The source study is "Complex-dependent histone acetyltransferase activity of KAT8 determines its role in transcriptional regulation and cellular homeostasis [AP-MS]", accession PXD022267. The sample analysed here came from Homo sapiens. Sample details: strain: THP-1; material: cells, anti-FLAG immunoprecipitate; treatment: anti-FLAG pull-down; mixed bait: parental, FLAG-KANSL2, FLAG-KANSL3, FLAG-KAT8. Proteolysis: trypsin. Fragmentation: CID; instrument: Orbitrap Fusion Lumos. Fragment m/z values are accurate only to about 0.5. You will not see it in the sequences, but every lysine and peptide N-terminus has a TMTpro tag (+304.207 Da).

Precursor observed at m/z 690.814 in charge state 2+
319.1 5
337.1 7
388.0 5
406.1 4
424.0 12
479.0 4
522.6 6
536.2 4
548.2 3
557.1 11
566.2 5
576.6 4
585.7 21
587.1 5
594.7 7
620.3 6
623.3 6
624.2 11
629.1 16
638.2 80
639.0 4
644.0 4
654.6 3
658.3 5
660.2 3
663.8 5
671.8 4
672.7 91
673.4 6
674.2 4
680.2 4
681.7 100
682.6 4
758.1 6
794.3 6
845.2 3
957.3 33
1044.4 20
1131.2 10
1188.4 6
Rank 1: GSSSGGGYSSGSS
Conf.: 99%
Elemental formula: C48[13C]7H86N14[15N]2O25
Theoretical neutral mass: 1379.6126 Da
Bonds covered: 7 of 12
Protein match: Keratin, type II cytoskeletal 2 epidermal (KRT2, P35908)
Location: 525-537
Taxon: Homo sapiens
Neutral mass: 1379.613 Da
Peptide ends: one end was not made by the enzyme
Ions assigned: 337.1 [y4]; 424.0 [y5 +S]; 587.1 [y6 +Y]; 758.1 [y9 +GGG]; 845.2 [y10 +S]; 536.2 [b3 +GSS]; 623.3 [b4 +S]; 680.2 [b5 +G]; 794.3 [b7 +GG]; 957.3 [b8 +Y]; 1044.4 [b9 +S]; 1188.4 [b11 +SG]; 406.1 [y5-H2O]; 681.7 [precursor-H2O(2+)]